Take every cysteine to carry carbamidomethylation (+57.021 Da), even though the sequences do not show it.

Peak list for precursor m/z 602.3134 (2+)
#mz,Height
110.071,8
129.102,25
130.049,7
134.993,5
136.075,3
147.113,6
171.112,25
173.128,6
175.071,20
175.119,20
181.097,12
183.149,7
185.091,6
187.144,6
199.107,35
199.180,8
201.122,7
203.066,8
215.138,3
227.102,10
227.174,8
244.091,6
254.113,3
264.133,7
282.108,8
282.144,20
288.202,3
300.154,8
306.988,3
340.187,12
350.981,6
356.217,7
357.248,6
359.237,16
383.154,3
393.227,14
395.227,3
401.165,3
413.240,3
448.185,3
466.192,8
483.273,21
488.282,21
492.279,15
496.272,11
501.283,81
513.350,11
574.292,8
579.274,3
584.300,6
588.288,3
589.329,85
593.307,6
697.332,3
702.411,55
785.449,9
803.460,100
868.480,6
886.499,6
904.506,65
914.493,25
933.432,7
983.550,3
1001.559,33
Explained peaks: 171.11 [int. PT-CO]; 175.07 [a2+]; 175.12 [y1+]; 181.10 [int. PT-H2O]; 185.09 [int. SP]; 187.14 [int. TL-CO]; 199.11 [int. PT]; 203.07 [b2+]; 215.14 [int. TL]; 282.11 [b3-H2O+]; 282.14 [int. PTT-H2O]; 288.20 [y2+]; 300.15 [int. PTT]; 359.24 [y3+]; 383.15 [b4-H2O+]; 393.23 [y7-H2O++]; 401.17 [b4+]; 413.24 [int. PTTL]; 488.28 [y4+]; 492.28 [y9-H2O++]; 501.28 [y9++]; 589.33 [y5+]; 593.31 [prec-H2O++]; 702.41 [y6+]; 785.45 [y7-H2O+]; 803.46 [y7+]; 886.50 [y8-H2O+]; 904.51 [y8+]; 983.55 [y9-H2O+]; 1001.56 [y9+]
Possible identities:
1. DSPTTLTEALR (secure, 99%)
Formula: C50H86N14O20 | Monoisotopic mass: 1202.6143 Da | Precursor error: -1.7 ppm | Intensity explained: 72% | Stretches of unproven order: D1-S2

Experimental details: Species of origin: Homo sapiens. The fragments were produced by HCD.